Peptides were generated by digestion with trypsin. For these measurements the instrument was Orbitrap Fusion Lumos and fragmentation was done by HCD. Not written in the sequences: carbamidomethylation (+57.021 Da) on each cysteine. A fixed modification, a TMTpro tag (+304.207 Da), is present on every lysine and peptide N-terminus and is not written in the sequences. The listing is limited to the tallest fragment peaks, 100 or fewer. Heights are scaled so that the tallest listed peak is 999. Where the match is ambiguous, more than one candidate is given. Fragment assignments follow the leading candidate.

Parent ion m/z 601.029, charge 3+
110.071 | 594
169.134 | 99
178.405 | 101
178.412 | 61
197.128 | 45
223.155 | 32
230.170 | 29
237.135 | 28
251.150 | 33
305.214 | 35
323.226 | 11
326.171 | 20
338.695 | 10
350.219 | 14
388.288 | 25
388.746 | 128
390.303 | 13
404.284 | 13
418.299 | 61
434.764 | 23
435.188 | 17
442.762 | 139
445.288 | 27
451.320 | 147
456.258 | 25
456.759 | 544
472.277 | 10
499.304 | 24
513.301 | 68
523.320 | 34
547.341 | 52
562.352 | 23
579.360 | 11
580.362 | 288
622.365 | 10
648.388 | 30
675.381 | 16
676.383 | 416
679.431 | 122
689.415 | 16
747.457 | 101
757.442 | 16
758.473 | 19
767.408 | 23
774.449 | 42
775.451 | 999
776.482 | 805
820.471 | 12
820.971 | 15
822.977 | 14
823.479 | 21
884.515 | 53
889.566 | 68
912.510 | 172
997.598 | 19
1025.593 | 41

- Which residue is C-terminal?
  K, that is, lysine.

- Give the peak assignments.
  110.07 (H immonium), 169.13 (internal PV-28), 197.13 (internal PV), 223.16 (internal HL-28), 237.14 (internal VH), 251.15 (internal HL), 305.21 (whole tag), 326.17 (internal PVE), 350.22 (internal VHL), 388.75 (y4(2+)), 390.30 (a1), 418.30 (b1), 445.29 (y5(2+)), 451.32 (y1), 456.76 (b5(2+)), 513.30 (b6(2+)), 547.34 (b2), 562.35 (y2-18), 580.36 (y2), 648.39 (a3), 676.38 (b3), 679.43 (y3), 747.46 (a4), 757.44 (b4-18), 758.47 (y4-18), 775.45 (b4), 776.48 (y4), 884.52 (a5), 889.57 (y5), 912.51 (b5), 997.60 (a6), 1025.59 (b6)

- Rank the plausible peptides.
  #1 IEEVHLPVEK [firm, 99%]

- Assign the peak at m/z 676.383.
  The m/z 676.383 peak is b3, meaning the first 3 residues (IEE), charge 1+.

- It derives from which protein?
  Protein arginine N-methyltransferase 3 (PRMT3, O60678), residues 313 to 322.

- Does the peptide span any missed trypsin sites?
  It has none.